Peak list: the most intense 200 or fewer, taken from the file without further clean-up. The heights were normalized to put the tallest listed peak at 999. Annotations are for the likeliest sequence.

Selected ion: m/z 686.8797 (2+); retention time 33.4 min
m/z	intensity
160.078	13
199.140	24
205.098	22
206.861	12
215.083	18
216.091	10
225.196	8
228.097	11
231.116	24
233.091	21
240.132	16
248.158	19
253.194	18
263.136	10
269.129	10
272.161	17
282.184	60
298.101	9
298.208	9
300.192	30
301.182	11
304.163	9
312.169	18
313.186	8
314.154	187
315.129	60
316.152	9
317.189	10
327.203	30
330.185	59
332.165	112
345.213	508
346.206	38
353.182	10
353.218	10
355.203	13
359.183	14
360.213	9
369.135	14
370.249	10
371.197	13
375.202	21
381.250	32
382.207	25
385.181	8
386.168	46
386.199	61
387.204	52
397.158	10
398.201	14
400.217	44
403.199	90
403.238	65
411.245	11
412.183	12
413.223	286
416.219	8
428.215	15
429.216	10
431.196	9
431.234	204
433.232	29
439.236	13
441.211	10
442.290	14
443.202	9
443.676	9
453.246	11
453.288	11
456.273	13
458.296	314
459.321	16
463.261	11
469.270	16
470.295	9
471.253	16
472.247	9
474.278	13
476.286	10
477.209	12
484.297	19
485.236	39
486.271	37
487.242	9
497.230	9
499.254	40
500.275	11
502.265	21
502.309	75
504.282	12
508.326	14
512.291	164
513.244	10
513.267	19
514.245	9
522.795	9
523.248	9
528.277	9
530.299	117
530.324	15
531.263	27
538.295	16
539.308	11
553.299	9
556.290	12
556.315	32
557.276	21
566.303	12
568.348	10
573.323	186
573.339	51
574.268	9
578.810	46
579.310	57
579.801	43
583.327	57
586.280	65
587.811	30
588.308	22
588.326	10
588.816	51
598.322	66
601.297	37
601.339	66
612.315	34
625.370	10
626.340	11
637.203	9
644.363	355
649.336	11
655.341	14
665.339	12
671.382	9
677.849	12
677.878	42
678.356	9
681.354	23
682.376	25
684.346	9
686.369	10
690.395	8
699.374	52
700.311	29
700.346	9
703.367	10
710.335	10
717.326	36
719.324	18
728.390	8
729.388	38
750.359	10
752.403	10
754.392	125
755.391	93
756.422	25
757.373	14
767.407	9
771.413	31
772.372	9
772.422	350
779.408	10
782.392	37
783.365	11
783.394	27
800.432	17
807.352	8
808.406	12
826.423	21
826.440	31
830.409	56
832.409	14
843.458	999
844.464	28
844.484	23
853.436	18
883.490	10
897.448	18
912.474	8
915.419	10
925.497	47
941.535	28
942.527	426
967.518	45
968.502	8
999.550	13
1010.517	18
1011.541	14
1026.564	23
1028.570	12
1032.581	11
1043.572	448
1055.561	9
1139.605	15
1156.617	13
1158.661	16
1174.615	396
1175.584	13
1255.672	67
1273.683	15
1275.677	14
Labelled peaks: 248.158: y2, 345.213: y3, 458.296: y4, 573.323: y5, 644.363: y6, 772.422: y7, 843.458: y8, 942.527: y9, 1043.572: y10, 1174.615: y11, 587.811: y11++, 1273.683: y12, 330.185: b3, 431.234: b4, 530.299: b5, 601.339: b6, 729.388: b7, 800.432: b8, 327.203: y3-H2O, 826.423: y8-NH3, 925.497: y9-NH3, 1156.617: y11-H2O, 578.810: y11-H2O++, 1255.672: y12-H2O, 413.223: b4-H2O, 512.291: b5-H2O, 583.327: b6-H2O, 897.448: b9-H2O, 403.238: a4, 502.309: a5, 573.339: a6, 677.878: precursor-H2O++, 231.116: internal VM, 272.161: internal TVA, 314.154: internal VMT-H2O, 315.129: internal QAD, 332.165: internal VMT, 386.168: internal AQAD, 400.217: internal TVAQ, 403.199: internal MTVA, 428.215: internal QADL, 579.310: y11-H2O++ iso1, 588.308: y11++ iso1, 844.464: y8 iso1
Sequence: VVMTVAQADLPTK - high, 99%
Precursor error: +1.2 ppm | Share of listed intensity explained: 68% | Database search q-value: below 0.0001 | From protein: Methyltransferase (CCNA_01069, A0A0H3C8J9) | Location: 320-332 | Taxon: Caulobacter vibrioides | Precursor neutral mass: 1371.745 Da

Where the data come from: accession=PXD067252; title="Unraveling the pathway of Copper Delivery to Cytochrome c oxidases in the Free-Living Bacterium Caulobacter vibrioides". The biological material was derived from Caulobacter vibrioides NA1000. Sample conditions: strain: NA1000; material: whole cells. The proteins had been digested by trypsin. Data were collected on timsTOF Pro.